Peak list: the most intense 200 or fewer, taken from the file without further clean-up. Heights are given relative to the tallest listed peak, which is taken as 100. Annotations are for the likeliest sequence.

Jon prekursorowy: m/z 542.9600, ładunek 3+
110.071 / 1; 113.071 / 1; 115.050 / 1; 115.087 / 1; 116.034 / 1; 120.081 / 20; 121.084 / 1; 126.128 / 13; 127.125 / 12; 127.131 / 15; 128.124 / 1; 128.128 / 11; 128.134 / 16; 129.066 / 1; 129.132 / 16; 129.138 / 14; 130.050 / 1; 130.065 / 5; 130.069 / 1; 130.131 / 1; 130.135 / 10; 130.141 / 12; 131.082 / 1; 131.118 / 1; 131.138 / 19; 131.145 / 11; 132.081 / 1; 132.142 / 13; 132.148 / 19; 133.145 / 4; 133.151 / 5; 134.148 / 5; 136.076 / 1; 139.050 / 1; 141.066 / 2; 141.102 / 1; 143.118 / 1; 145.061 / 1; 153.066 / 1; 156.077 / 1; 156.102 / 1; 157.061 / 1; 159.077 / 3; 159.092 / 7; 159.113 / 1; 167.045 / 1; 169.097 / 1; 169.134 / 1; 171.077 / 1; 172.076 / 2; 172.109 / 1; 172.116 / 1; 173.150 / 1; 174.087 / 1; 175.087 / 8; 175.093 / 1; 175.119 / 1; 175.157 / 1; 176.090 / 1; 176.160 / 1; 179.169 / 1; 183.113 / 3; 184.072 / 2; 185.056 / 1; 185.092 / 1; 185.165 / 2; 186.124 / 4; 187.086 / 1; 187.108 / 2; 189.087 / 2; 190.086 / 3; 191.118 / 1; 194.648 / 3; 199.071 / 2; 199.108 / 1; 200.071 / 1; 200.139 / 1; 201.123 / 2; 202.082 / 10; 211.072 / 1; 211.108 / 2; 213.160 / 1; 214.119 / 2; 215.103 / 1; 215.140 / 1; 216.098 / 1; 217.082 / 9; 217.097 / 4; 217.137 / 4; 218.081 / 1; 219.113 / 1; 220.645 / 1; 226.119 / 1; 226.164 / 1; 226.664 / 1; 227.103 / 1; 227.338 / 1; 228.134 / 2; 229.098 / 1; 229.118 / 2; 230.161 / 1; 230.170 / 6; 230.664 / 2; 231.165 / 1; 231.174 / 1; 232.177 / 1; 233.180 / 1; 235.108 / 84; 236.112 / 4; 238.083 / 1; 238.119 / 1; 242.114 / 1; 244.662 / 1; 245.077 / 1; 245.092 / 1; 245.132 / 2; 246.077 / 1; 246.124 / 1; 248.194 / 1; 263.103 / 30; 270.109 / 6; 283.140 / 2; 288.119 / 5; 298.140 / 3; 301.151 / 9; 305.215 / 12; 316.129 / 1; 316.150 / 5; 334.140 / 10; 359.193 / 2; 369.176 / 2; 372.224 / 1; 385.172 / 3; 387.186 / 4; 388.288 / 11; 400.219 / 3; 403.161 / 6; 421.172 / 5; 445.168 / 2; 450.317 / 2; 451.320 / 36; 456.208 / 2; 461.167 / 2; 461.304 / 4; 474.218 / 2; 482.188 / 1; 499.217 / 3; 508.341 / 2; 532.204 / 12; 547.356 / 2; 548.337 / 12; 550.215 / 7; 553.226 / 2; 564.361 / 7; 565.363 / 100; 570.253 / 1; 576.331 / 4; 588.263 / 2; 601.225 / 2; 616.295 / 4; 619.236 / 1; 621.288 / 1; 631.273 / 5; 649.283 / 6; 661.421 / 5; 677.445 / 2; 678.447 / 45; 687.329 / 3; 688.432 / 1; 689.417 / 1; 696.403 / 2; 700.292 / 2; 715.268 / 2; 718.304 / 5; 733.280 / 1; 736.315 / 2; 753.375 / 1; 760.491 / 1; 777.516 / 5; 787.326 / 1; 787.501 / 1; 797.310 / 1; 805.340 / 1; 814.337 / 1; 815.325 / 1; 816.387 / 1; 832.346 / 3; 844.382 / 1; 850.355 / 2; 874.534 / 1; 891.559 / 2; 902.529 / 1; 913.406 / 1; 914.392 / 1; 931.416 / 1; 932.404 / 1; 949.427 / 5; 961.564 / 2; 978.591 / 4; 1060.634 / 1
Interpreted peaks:
- 120.081: imm F
- 121.084: imm F iso1
- 126.128: tag reporter
- 127.125: tag reporter
- 127.131: tag reporter
- 128.124: tag reporter
- 128.128: tag reporter
- 128.134: tag reporter
- 129.132: tag reporter
- 129.138: tag reporter
- 130.131: tag reporter
- 130.135: tag reporter
- 130.141: tag reporter
- 131.082: AS-CO internal
- 131.138: tag reporter
- 131.145: tag reporter
- 132.142: tag reporter
- 132.148: tag reporter
- 133.145: tag reporter
- 133.151: tag reporter
- 134.148: tag reporter
- 141.066: AS-H2O internal
- 159.077: AS internal
- 159.113: VS-CO internal
- 169.097: VS-H2O internal
- 174.087: SN-CO internal
- 184.072: SN-H2O internal
- 185.165: VL-CO internal
- 186.124: NV-CO internal
- 187.108: VS internal
- 189.087: SE-CO internal
- 191.118: FA-CO internal
- 199.071: SE-H2O internal
- 200.139: LN-CO internal
- 201.123: EV-CO internal
- 202.082: SN internal
- 211.108: EV-H2O internal
- 213.160: VL internal
- 214.119: NV internal
- 217.082: SE internal
- 219.113: FA internal
- 226.164: y1²⁺
- 226.664: y1²⁺ iso1
- 228.134: LN internal
- 229.118: EV internal
- 235.108: a2
- 236.112: a2 iso1
- 245.092: b2-H2O
- 263.103: b2
- 270.109: ASE-H2O internal
- 283.140: VSN-H2O internal
- 288.119: ASE internal
- 298.140: SEV-H2O internal
- 301.151: VSN internal
- 305.215: tag ion
- 316.129: b3-H2O
- 316.150: SEV internal
- 334.140: b3
- 387.186: ASEV internal
- 400.219: VSNV internal
- 403.161: b4-H2O
- 421.172: b4
- 451.320: y1
- 532.204: b5-H2O
- 547.356: y2-H2O
- 548.337: y2-NH3
- 550.215: b5
- 565.363: y2
- 621.288: a6
- 631.273: b6-H2O
- 649.283: b6
- 661.421: y3-NH3
- 678.447: y3
- 718.304: b7-H2O
- 736.315: b7
- 760.491: y4-NH3
- 777.516: y4
- 832.346: b8-H2O
- 850.355: b8
- 874.534: y5-NH3
- 891.559: y5
- 931.416: b9-H2O
- 932.404: b9-NH3
- 949.427: b9
- 961.564: y6-NH3
- 978.591: y6
- 1060.634: y7-NH3
Proposed peptide: DFASEVSNVLNK[+304.2071]
P(correct): 99%
PTMs: a TMTpro tag on K12
Molecular formula: C65[13C]7H116N16[15N]2O24
Calculated monoisotopic mass: 1625.8585 Da
Mass error: -0.2 ppm
Matched intensity: 82%
Source protein: RCG55706 (Stam, A0A0G2K9W6)

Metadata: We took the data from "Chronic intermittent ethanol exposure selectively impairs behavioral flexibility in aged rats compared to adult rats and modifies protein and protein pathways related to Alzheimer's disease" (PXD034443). The sample was obtained from Rattus norvegicus. Proteins were cut into peptides with trypsin. The instrument in this experiment was Q Exactive HF.